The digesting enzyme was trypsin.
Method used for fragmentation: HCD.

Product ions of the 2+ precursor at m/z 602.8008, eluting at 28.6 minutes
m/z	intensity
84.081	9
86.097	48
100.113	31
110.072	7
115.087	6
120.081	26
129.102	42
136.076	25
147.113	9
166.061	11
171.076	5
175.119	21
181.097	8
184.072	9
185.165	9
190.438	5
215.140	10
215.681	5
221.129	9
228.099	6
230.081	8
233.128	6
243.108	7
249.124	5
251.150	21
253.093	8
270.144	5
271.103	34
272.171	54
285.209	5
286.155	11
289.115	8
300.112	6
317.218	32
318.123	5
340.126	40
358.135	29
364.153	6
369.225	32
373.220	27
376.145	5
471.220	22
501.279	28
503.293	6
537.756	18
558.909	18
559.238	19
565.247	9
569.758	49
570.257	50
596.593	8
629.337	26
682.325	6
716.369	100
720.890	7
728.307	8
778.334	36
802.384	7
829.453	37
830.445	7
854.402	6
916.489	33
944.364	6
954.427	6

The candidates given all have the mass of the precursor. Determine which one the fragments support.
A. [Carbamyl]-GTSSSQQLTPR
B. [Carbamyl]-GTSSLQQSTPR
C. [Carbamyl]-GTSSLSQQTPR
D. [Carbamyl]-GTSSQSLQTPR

Select C ([Carbamyl]-GTSSLSQQTPR).

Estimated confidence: 0.99
Annotation:
* 175.119 = y1 +R
* 272.171 = y2 +P
* 373.220 = y3 +T
* 501.279 = y4 +Q
* 629.337 = y5 +Q
* 716.369 = y6 +S
* 829.453 = y7 +L
* 916.489 = y8 +S
* 289.115 = b3 +[Carbamyl]-GTS
* 376.145 = b4 +S
* 184.072 = b2-18
* 271.103 = b3-18
* 358.135 = b4-18
* 471.220 = b5-18
* 86.097 = immonium L/I